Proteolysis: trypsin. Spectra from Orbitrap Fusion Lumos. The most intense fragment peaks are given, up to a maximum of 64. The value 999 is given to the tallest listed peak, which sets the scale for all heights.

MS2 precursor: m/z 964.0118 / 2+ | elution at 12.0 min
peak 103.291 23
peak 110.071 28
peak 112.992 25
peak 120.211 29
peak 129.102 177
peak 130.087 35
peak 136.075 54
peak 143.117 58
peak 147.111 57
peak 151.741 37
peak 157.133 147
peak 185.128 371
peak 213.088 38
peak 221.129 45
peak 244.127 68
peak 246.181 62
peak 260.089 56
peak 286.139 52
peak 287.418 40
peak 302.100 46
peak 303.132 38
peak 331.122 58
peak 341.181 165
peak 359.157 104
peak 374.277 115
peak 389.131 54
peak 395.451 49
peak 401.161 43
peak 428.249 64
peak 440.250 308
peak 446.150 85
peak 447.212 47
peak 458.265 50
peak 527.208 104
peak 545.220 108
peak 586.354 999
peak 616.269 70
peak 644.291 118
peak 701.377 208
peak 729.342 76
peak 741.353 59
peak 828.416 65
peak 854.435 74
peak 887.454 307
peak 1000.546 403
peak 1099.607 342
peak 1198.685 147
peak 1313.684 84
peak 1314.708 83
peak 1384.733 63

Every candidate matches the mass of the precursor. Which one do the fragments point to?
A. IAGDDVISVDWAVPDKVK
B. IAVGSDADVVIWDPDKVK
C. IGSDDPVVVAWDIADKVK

B, namely IAVGSDADVVIWDPDKVK.

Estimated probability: 0.99
Assignments: 147.111 (y(1)+) | 246.181 (y(2)+) | 374.277 (y(3)+) | 586.354 (y(5)+) | 701.377 (y(6)+) | 887.454 (y(7)+) | 1000.546 (y(8)+) | 1099.607 (y(9)+) | 1198.685 (y(10)+) | 1313.684 (y(11)+) | 1384.733 (y(12)+) | 185.128 (b(2)+) | 428.249 (b(5)+) | 729.342 (b(8)+) | 828.416 (b(9)+) | 129.102 (y(1)-H2O+) | 130.087 (y(1)-NH3+) | 157.133 (a(2)+) | 213.088 (internal DP) | 244.127 (internal DK) | 260.089 (internal GSD) | 286.139 (internal ADV) | 331.122 (internal GSDA) | 341.181 (internal PDK) | 359.157 (internal VGSD) | 389.131 (internal SDAD) | 440.250 (internal PDKV)